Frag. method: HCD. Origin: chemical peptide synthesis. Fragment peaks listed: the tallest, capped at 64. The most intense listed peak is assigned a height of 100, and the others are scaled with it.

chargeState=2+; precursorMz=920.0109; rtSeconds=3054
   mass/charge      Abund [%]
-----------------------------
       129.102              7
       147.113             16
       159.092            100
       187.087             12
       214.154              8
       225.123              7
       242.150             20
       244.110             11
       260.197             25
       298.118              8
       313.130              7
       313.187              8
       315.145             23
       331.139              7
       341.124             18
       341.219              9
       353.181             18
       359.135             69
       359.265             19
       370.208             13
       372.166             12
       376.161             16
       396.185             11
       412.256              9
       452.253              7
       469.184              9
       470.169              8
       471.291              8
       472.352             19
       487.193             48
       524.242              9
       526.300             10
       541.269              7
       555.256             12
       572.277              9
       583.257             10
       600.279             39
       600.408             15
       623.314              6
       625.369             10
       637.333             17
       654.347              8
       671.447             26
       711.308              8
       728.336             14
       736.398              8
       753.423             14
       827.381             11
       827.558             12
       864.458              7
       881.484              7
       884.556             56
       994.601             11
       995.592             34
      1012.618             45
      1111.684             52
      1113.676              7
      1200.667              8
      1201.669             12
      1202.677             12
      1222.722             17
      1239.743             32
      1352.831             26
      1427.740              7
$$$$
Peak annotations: 147.113 [y1 +K]; 260.197 [y2 +I]; 359.265 [y3 +V]; 472.352 [y4 +L]; 600.408 [y5 +Q]; 671.447 [y6 +A]; 884.556 [y9 +GGV]; 1012.618 [y10 +Q]; 1111.684 [y11 +V]; 1239.743 [y12 +Q]; 1352.831 [y13 +L]; 359.135 [b3 +DGW]; 487.193 [b4 +Q]; 600.279 [b5 +L]; 728.336 [b6 +Q]; 129.102 [y1-H2O]; 995.592 [y10-NH3]; 1222.722 [y12-NH3]; 341.124 [b3-H2O]; 469.184 [b4-H2O]; 470.169 [b4-NH3]; 583.257 [b5-NH3]; 711.308 [b6-NH3]; 331.139 [a3]; 214.154 [internal QL-CO]; 242.150 [internal QL]; 244.110 [internal GW]; 313.187 [internal AQL]; 315.145 [internal WQ]; 341.219 [internal LQV]; 370.208 [internal QLQ]; 372.166 [internal GWQ]; 412.256 [internal VAQL]; 159.092 [imm. W]
Peptide call: DGWQLQVQGGVAQLVIK
Estimated probability: 0.99
Modifications: none
Formula: C83H135N23O24
Theoretical neutral mass: 1838.0050 Da
Precursor mass error: +1.2 ppm
Explained intensity: 74%
Bond coverage: 12 of 16